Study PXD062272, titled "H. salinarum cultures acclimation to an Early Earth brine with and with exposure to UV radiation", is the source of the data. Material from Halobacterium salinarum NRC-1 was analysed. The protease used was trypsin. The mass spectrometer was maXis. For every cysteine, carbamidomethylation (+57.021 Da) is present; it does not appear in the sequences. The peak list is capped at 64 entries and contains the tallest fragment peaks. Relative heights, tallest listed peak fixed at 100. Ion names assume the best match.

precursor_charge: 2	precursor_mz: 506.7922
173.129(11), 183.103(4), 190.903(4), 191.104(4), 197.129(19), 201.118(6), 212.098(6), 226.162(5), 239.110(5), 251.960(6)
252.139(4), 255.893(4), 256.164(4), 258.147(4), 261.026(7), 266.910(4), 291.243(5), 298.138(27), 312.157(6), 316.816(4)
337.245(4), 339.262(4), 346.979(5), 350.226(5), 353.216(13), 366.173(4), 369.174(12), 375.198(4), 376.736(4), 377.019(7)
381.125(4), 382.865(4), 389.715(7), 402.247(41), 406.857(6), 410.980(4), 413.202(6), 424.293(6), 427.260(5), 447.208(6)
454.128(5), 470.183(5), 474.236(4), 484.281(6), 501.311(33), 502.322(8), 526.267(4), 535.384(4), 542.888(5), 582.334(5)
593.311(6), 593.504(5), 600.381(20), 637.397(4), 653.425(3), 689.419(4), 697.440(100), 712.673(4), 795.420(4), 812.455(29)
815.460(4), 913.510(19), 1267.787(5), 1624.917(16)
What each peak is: 402.247 is y4 | 501.311 is y5 | 600.381 is y6 | 697.440 is y7 | 812.455 is y8 | 913.510 is y9 | 413.202 is b4 | 484.281 is y5-NH3 | 298.138 is b3-H2O | 173.129 is a2 | 197.129 is int(PV) | 256.164 is int(VVG) | 312.157 is int(DPV) | 353.216 is int(PVVG)
Best hit: VTDPVVGVAR
Match confidence: 99%
Chemical formula: C44H77N13O14 | Monoisotopic mass: 1011.5713 Da | Backbone bonds with an ion: 6 of 9 | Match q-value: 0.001 | Protein: Phosphate transport system permease protein (pstC1, Q9HML6) | Residues: 13-22 | Species: Halobacterium salinarum | Order not fixed by the main ion series: G7-R10